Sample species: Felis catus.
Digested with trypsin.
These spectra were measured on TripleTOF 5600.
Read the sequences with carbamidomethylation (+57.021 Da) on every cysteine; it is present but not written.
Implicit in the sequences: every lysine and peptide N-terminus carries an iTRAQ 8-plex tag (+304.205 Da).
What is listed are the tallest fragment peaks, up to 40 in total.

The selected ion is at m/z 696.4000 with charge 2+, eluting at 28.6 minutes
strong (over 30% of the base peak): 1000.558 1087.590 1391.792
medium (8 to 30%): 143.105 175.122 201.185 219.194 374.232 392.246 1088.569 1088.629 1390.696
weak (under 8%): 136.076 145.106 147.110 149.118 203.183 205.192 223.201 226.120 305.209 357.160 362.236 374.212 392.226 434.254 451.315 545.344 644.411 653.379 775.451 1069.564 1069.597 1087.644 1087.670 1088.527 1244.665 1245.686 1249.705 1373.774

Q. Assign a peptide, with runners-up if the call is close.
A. SPQMVSAIVR [99%]

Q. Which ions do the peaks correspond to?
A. 175.122 (y1+), 357.160 (int PQM), 392.246 (b1+), 545.344 (y5+), 644.411 (y6+), 775.451 (y7+), 1000.558 (y9+)

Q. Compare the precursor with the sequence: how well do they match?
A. The calculated m/z is 696.4027, so the error is -3.9 ppm.